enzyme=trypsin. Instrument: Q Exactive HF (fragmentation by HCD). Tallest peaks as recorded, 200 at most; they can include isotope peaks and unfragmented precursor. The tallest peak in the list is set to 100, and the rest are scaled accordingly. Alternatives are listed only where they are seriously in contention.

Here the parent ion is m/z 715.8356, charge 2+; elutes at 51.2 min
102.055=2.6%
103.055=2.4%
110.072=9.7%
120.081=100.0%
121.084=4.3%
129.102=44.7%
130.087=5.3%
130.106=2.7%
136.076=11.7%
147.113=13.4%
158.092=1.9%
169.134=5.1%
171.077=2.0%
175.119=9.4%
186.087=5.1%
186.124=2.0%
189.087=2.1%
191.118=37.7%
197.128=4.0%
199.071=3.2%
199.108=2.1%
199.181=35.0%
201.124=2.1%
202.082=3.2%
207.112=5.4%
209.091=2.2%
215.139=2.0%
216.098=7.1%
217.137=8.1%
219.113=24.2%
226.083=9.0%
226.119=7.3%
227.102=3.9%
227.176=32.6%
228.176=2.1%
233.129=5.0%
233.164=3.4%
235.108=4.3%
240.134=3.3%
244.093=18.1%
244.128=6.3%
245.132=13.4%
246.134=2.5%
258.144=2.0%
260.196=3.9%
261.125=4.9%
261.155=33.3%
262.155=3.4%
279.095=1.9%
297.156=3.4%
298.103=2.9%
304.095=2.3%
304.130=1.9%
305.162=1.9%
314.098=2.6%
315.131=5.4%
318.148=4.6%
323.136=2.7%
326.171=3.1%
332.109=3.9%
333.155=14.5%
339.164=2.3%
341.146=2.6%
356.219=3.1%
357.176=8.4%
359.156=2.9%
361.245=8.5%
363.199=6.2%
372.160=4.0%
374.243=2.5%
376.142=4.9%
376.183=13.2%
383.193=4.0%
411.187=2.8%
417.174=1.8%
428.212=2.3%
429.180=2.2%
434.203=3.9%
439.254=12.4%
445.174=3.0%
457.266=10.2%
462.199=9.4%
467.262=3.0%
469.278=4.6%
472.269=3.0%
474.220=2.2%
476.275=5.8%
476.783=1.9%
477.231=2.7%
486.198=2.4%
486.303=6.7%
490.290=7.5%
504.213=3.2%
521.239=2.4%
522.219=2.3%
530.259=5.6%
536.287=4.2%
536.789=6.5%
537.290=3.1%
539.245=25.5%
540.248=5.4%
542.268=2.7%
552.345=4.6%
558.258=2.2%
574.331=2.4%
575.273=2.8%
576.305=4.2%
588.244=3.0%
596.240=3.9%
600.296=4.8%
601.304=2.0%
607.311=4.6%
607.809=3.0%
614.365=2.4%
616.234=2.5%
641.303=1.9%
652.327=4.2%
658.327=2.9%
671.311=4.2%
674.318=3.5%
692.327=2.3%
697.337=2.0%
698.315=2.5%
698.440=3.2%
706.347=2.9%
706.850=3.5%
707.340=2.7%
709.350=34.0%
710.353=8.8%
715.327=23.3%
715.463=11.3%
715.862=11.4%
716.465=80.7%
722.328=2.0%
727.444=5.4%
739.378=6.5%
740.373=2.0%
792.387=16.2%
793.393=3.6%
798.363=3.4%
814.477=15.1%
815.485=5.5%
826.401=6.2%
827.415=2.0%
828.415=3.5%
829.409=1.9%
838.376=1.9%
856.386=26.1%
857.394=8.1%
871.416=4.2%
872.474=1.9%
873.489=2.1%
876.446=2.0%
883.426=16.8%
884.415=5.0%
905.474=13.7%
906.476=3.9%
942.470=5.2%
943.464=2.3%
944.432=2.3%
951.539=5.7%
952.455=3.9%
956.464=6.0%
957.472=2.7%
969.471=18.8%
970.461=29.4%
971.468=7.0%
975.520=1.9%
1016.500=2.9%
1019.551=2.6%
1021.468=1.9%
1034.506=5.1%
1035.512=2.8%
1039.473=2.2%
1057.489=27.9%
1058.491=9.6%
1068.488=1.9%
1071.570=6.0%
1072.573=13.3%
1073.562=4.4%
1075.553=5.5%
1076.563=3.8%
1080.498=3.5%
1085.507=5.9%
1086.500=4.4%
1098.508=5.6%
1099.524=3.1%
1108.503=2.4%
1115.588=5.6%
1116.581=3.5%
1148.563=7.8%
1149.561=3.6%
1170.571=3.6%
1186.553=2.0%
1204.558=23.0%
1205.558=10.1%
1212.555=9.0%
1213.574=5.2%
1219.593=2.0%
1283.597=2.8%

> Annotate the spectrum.
147.11: y1 +K; 261.16: y2 +N; 376.18: y3 +D; 539.25: y4 +Y; 652.33: y5 +L; 709.35: y6 +G; 856.39: y7 +M[Oxidation]; 969.47: y8 +L; 1098.51: y9 +E; 1212.56: y10 +N; 1283.60: y11 +A; 219.11: b2 +FA; 333.16: b3 +N; 462.20: b4 +E; 129.10: y1-H2O; 130.09: y1-NH3; 244.13: y2-NH3; 359.16: y3-NH3; 521.24: y4-H2O; 522.22: y4-NH3; 692.33: y6-NH3; 792.39: y7-CH4SO; 838.38: y7-H2O; 905.47: y8-CH4SO; 1080.50: y9-H2O; 1148.56: y10-CH4SO; 1219.59: y11-CH4SO; 445.17: b4-NH3; 558.26: b5-NH3; 191.12: a2; 305.16: a3; 434.20: a4; 315.13: int(ANE); 318.15: int(LM[Oxidation]G); 339.16: int(NEL-H2O); 357.18: int(NEL); 428.21: int(ANEL); 504.21: int(NELM[Oxidation]); 102.06: Imm-E; 120.08: Imm-F; 136.08: Imm-Y; 121.08: Imm-F isotope; 130.11: y1-H2O isotope; 540.25: y4 isotope; 710.35: y6 isotope; 793.39: y7-CH4SO isotope; 857.39: y7 isotope; 906.48: y8-CH4SO isotope; 1149.56: y10-CH4SO isotope

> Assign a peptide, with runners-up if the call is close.
  FANELM[Oxidation]GLYDNK 0.99
Further peaks fit a co-eluting peptide: LLFSSGSYNVTSR, charge 2, m/z 715.87; its peaks: 175.12: y1; 227.18: b2; 363.20: y3; 374.24: b3; 576.31: y5; 739.38: y6; 826.40: y7; 883.43: y8; 970.46: y9; 1057.49: y10; 1204.56: y11